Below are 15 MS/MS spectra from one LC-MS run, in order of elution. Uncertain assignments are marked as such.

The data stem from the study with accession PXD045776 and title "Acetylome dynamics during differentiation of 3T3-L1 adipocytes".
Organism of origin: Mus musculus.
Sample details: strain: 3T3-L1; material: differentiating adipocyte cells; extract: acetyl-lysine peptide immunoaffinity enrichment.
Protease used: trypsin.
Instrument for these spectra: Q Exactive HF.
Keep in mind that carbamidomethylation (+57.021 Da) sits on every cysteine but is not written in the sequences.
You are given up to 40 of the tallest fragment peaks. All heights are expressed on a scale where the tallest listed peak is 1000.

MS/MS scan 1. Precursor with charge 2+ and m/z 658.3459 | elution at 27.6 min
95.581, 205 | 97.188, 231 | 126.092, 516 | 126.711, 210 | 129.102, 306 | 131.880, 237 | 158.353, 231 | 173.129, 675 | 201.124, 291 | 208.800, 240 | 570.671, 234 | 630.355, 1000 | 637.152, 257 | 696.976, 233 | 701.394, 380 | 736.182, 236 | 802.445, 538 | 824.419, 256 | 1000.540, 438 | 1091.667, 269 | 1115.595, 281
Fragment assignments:
630.355,y5
701.394,y6
802.445,y7
1000.540,y9
201.124,b2
173.129,a2
126.092,imm K(ac)-NH3
Candidates:
1) TVDPTTAPSK(ac)TR: good
Calculated mass: 1314.6779 Da
Bond coverage: 5 of 11
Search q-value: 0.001
Organism: Mus musculus
Stretches of unproven order: T1-V2, P4-T5, P8-R12

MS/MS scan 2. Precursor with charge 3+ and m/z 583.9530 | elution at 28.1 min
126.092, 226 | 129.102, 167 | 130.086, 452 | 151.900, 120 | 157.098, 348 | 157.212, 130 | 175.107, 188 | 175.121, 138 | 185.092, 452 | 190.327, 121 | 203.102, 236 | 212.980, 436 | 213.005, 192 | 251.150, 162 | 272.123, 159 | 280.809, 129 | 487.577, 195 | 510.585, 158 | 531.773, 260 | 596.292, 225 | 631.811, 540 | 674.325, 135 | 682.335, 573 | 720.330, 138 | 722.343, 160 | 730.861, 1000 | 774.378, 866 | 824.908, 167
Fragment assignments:
175.121,y1
720.330,y6
531.773,y9^2
596.292,y10^2
631.811,y11^2
682.335,y12^2
730.861,y13^2
487.577,y13^3
774.378,y14^2
824.908,y15^2
203.102,b2
722.343,y13-NH3^2
185.092,b2-H2O
272.123,b3-H2O
175.107,a2
Candidates:
1) TTSPTAESVRPTESMR: firm
Calculated mass: 1748.8363 Da
Bond coverage: 9 of 15
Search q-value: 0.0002
Organism: Mus musculus
Stretches of unproven order: S8-R10, P11-M15

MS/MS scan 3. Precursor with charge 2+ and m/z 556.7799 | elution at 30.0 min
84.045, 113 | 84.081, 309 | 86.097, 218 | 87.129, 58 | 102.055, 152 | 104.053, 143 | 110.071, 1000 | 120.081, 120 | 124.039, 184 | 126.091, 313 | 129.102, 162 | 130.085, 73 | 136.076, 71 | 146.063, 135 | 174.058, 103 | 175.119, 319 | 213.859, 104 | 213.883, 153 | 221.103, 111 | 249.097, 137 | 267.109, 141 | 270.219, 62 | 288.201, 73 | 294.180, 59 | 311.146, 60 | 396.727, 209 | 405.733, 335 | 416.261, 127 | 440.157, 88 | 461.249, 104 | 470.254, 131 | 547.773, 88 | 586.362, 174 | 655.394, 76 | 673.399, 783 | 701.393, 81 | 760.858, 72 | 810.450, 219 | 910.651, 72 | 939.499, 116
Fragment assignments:
175.119,y1
288.201,y2
416.261,y3
586.362,y4
673.399,y5
810.450,y6
405.733,y6^2
939.499,y7
470.254,y7^2
174.058,b1
440.157,b3
655.394,y5-H2O
396.727,y6-H2O^2
461.249,y7-H2O^2
146.063,a1
547.773,p-H2O^2
249.097,internal EH-H2O
267.109,internal EH
84.045,imm E-H2O
86.097,imm L/I
102.055,imm E
104.053,imm M
110.071,imm H
126.091,imm K(ac)-NH3
Candidates:
1) (ac)-MEHSK(ac)QIR: firm
Calculated mass: 1111.5444 Da
Bond coverage: 7 of 7
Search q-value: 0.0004
Organism: Mus musculus
Stretches of unproven order: none

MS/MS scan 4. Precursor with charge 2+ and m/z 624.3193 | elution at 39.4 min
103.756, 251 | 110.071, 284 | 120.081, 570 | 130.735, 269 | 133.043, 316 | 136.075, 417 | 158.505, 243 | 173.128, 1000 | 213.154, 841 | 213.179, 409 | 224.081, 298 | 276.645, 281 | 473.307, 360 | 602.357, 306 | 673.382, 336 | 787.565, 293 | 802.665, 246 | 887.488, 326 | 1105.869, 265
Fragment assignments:
473.307,y4
602.357,y5
673.382,y6
887.488,y8
173.128,a2
133.043,imm C(cam)
Candidates:
1) TVCDVAEK(ac)GVK: fair
2) TVCDVAEKGVK(ac): speculative
These differ only in where the modification sits.
Organism: Mus musculus

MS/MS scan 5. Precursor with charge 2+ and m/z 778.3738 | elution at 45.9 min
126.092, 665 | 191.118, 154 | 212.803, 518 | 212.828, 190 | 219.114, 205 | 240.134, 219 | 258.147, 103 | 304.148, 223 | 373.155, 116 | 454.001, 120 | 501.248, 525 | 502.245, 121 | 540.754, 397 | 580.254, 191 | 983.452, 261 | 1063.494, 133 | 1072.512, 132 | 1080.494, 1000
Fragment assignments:
501.248,y4
983.452,y8
1080.494,y9
540.754,y9^2
219.114,b2
191.118,a2
240.134,internal SK(ac)-H2O
258.147,internal SK(ac)
580.254,internal PPCPQ
126.092,imm K(ac)-NH3
Candidates:
1) AFSK(ac)PPCPQPPCK: good
Calculated mass: 1554.7323 Da
Bond coverage: 4 of 12
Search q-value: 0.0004
Organism: Mus musculus
Stretches of unproven order: A1-F2, S3-K4, P6-Q9, P10-K13

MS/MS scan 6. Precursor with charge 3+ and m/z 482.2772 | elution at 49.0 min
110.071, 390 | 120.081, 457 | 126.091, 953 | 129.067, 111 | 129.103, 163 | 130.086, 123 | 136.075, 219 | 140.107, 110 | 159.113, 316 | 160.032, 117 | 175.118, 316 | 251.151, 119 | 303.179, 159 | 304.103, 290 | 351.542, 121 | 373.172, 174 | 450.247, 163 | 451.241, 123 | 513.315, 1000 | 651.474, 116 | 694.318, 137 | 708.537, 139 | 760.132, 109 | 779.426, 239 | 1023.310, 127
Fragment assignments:
175.118,y1
303.179,y2
513.315,y4
373.172,b3
126.091,imm K(ac)-NH3
136.075,imm Y
Candidates:
1) KEDLYLK(ac)PIQR: good
Calculated mass: 1443.8086 Da
Bond coverage: 4 of 10
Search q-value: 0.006
Organism: Mus musculus
Stretches of unproven order: K1-D3, L4-K7, P8-I9

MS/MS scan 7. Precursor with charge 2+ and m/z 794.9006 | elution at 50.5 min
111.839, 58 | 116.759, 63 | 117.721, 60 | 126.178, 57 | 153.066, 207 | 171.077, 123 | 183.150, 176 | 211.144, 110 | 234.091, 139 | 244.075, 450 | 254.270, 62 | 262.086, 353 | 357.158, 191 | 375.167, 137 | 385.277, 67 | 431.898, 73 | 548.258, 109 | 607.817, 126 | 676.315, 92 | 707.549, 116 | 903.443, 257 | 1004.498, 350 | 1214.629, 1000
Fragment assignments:
548.258,y4
676.315,y5
903.443,y7
1004.498,y8
1214.629,y10
607.817,y10^2
262.086,b2
375.167,b3
244.075,b2-H2O
357.158,b3-H2O
234.091,a2
183.150,internal LP-CO
211.144,internal LP
Candidates:
1) CTLPLTGK(ac)QCVNR: firm
Calculated mass: 1587.7861 Da
Bond coverage: 6 of 12
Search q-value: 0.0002
Organism: Mus musculus
Stretches of unproven order: C1-T2, P4-L5, G7-K8, C10-R13

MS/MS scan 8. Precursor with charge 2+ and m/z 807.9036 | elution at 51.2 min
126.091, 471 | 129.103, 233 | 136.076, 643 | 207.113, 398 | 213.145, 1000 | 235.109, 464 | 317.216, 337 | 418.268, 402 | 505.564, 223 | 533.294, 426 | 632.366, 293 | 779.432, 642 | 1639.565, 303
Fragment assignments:
317.216,y2
418.268,y3
533.294,y4
632.366,y5
779.432,y6
235.109,b2
129.103,y1-H2O
207.113,a2
126.091,imm K(ac)-NH3
136.076,imm Y
Candidates:
1) YATGENTVFVDTK(ac)K: good
Calculated mass: 1613.7937 Da
Bond coverage: 6 of 13
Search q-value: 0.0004
Organism: Mus musculus
Stretches of unproven order: Y1-A2, T3-V8, K13-K14

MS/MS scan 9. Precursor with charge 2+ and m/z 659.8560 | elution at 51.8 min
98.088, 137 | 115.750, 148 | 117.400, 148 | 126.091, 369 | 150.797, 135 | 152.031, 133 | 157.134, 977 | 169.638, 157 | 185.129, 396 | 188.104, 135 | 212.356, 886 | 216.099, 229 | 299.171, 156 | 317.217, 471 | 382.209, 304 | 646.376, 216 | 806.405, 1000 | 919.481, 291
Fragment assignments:
317.217,y2
646.376,y5
806.405,y6
919.481,y7
185.129,b2
299.171,b3
382.209,b4-H2O
157.134,a2
188.104,internal NT-CO
216.099,internal NT
126.091,imm K(ac)-NH3
Candidates:
1) AINTICSLEK(ac)K: good
2) AINTICSLEKK(ac): speculative
These differ only in where the modification sits.
Calculated mass: 1317.6962 Da
Bond coverage: 6 of 10
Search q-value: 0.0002
Organism: Mus musculus
Stretches of unproven order: A1-I2, S7-E9, K10-K11

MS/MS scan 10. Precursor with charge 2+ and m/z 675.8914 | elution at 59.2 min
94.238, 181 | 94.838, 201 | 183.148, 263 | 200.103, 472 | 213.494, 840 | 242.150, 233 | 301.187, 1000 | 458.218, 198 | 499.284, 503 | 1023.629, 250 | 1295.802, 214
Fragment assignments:
301.187,y3
499.284,y5
1023.629,y10
200.103,b3
242.150,internal AK(ac)
Candidates:
1) GAAQAK(ac)ALVPTPGK: good
Calculated mass: 1349.7667 Da
Bond coverage: 4 of 13
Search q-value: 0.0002
Organism: Mus musculus
Stretches of unproven order: G1-A3, A5-V9, P10-T11, P12-K14

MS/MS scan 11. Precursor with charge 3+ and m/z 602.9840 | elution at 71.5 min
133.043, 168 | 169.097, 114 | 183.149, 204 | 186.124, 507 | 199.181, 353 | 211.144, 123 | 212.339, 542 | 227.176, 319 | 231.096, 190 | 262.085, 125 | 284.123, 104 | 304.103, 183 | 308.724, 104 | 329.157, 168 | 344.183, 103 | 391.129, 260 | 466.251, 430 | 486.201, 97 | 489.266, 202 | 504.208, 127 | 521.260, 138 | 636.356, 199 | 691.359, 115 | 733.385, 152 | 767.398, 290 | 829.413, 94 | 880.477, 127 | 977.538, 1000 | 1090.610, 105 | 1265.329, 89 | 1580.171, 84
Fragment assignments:
466.251,y4
636.356,y5
767.398,y6
880.477,y7
977.538,y8
489.266,y8^2
1090.610,y9
186.124,a2
183.149,internal LP-CO
199.181,internal LL-CO
211.144,internal LP
227.176,internal LL
231.096,internal TE
262.085,internal CT
344.183,internal TEL
391.129,internal CTE
504.208,internal CTEL
133.043,imm C(cam)
Candidates:
1) NVCTELLPIMK(ac)PHGR: good
Calculated mass: 1805.9280 Da
Bond coverage: 6 of 14
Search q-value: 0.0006
Organism: Mus musculus
Stretches of unproven order: N1-L6, P12-R15

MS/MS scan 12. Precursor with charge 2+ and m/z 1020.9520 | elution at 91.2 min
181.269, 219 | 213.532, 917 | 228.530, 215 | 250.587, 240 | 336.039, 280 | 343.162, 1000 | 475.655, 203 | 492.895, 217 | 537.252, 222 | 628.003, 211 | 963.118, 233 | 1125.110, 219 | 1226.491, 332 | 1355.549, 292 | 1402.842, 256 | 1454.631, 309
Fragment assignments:
537.252,y4
1226.491,y10
1355.549,y11
1454.631,y12
343.162,b3
Candidates:
1) DGK(ac)MIVECVMNNATCTR: good
Calculated mass: 2039.8897 Da
Bond coverage: 5 of 16
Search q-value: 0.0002
Organism: Mus musculus
Stretches of unproven order: D1-K3, M4-I5, C8-A13, T14-R17

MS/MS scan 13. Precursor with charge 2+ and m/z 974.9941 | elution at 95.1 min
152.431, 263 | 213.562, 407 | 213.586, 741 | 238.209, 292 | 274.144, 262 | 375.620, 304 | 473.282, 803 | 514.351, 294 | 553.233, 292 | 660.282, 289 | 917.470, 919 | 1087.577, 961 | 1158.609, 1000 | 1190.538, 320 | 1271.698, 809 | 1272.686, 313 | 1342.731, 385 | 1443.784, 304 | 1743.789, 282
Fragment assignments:
473.282,y4
917.470,y8
1087.577,y9
1158.609,y10
1271.698,y11
1342.731,y12
1443.784,y13
660.282,b7-H2O
Candidates:
1) STSETTALAK(ac)SLEDALNR: good
Calculated mass: 1947.9749 Da
Bond coverage: 7 of 17
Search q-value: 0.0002
Stretches of unproven order: S1-T5, S11-D14, A15-R18

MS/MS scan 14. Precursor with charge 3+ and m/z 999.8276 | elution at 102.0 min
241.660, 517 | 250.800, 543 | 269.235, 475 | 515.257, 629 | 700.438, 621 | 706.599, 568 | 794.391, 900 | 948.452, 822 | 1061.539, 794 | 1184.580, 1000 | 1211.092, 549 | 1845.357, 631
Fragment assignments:
794.391,y7
1184.580,y10
515.257,b4
948.452,b8
1061.539,b9
Candidates:
1) THYIVGYNLPSYEYLYNLGDQYALK: tentative

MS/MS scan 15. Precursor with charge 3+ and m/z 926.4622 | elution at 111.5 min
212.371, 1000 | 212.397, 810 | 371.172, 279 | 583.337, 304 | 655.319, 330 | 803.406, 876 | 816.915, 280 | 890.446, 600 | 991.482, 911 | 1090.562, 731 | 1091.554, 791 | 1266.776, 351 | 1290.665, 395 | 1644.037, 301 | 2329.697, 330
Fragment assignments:
803.406,y7
890.446,y8
991.482,y9
1090.562,y10
1290.665,y12
655.319,b6
371.172,internal PLC
Candidates:
1) GQPLCVLSAMK(ac)METVVTSPMEGTIR: good
Calculated mass: 2776.3632 Da
Bond coverage: 6 of 24
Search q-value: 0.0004
Stretches of unproven order: G1-V6, L7-E13, T14-V15, P19-R25